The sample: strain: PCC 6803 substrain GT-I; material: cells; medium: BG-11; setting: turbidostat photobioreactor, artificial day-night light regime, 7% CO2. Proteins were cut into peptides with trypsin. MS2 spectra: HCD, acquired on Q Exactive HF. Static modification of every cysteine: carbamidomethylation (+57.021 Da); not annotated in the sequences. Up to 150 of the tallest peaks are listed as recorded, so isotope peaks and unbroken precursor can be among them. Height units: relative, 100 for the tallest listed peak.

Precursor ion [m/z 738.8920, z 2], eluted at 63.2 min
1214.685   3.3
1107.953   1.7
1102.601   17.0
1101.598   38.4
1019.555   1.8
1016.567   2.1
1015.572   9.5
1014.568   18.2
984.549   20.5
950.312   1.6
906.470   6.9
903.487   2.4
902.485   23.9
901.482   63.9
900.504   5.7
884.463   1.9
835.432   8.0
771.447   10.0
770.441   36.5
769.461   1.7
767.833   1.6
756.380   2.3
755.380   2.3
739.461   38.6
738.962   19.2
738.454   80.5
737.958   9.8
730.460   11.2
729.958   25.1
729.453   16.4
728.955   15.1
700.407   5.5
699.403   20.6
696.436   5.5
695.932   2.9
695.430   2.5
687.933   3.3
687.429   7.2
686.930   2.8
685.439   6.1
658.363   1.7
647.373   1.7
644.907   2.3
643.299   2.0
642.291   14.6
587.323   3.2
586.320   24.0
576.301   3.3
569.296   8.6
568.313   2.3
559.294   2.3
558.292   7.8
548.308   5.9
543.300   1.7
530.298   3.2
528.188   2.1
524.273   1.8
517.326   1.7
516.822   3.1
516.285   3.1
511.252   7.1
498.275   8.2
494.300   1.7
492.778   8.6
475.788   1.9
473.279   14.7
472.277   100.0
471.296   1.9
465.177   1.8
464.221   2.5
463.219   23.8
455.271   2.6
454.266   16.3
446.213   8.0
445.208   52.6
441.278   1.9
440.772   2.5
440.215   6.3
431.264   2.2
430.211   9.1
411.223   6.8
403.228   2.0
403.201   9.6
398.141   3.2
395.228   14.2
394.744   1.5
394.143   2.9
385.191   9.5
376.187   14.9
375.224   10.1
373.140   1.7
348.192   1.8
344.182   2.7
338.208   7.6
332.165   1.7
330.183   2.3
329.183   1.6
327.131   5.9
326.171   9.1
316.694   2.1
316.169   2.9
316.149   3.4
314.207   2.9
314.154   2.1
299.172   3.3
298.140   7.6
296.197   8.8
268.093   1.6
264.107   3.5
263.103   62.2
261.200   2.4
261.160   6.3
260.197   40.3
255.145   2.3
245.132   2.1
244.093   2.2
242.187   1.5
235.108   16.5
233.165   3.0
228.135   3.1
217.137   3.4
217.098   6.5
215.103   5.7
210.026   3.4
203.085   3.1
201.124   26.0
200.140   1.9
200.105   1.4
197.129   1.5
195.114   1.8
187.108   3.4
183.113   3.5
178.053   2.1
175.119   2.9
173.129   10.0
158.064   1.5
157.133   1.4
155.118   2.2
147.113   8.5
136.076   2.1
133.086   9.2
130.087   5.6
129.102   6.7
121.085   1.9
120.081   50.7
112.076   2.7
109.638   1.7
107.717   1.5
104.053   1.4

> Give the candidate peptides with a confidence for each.
FDISIMALNPN(deam)LK (99%)

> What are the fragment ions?
immonium M 104.053 | immonium F 120.081 | immonium F isotope 121.085 | y1-H2O 129.102 | y1-NH3 130.087 | y1 147.113 | IS-CO internal 173.129 | IS-H2O internal 183.113 | LN-CO internal 200.140 | IS internal 201.124 | MA internal 203.085 | IM-CO internal 217.137 | LN internal 228.135 | a2 235.108 | y2-H2O 242.187 | IM internal 245.132 | y2 260.197 | y2 isotope 261.200 | b2 263.103 | b2 isotope 264.107 | ISI-H2O internal 296.197 | DIS-H2O internal 298.140 | ALN internal 299.172 | SIM-H2O internal 314.154 | ISI internal 314.207 | DIS internal 316.149 | IMA internal 316.169 | PN(deam)L internal 326.171 | NPN(deam) internal 327.131 | SIM internal 332.165 | a3 348.192 | y3 375.224 | b3 376.187 | SIMA internal 403.201 | MALN internal 430.211 | LNPN(deam) internal 440.215 | b4-H2O 445.208 | b4-H2O isotope 446.213 | y4-H2O 454.266 | y4-H2O isotope 455.271 | b4 463.219 | b4 isotope 464.221 | y4 472.277 | y4 isotope 473.279 | a5 548.308 | b5-H2O 558.292 | b5-H2O isotope 559.294 | y5-NH3 569.296 | b5 576.301 | y5 586.320 | y5 isotope 587.323 | y6 699.403 | y6 isotope 700.407 | y7 770.441 | y7 isotope 771.447 | y8-NH3 884.463 | y8 901.482 | y8 isotope 902.485 | y8 2nd isotope 903.487 | y9 1014.568 | y9 isotope 1015.572 | y9 2nd isotope 1016.567 | y10 1101.598 | y10 isotope 1102.601 | y11 1214.685

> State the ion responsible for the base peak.
Peak m/z 472.277 -> y4: the last 4 residues (PNLK), charge 1+.

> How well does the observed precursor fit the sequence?
Against the calculated m/z of 738.8920, the error is 0.0 ppm.

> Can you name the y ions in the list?
y1, y2, y3, y4, y5, y6, y7, y8, y9, y10 and y11.